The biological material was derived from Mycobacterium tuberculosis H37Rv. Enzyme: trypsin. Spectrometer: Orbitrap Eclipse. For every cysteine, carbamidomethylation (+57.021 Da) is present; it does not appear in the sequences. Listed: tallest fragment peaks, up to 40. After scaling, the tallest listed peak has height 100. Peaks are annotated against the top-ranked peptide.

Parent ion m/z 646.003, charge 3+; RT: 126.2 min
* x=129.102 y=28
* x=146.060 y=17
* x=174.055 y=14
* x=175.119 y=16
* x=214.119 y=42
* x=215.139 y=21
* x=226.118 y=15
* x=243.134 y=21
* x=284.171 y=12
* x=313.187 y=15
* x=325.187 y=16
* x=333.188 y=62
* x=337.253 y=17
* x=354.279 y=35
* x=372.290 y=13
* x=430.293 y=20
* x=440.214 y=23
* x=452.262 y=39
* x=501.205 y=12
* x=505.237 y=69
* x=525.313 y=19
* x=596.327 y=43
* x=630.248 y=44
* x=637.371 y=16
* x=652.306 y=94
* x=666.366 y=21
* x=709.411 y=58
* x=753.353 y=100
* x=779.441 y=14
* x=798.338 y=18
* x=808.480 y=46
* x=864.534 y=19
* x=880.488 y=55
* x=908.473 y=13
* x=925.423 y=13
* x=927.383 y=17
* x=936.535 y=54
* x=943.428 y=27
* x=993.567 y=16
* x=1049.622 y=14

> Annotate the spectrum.
* 175.119 = y1 +R
* 333.188 = y3 +TG
* 505.237 = y5 +GD
* 652.306 = y6 +F
* 753.353 = y7 +T
* 943.428 = y8 +W(kyn)
* 214.119 = b2 +VN
* 313.187 = b3 +V
* 880.488 = b8
* 993.567 = b9 +L
* 925.423 = y8-H2O
* 325.187 = b6-NH3 2+
* 226.118 = int PQ
* 440.214 = int PQVD

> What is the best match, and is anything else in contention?
VNVKPQVDLW(kyn)TFGDTGR
Assignment confidence: fairly high, 90%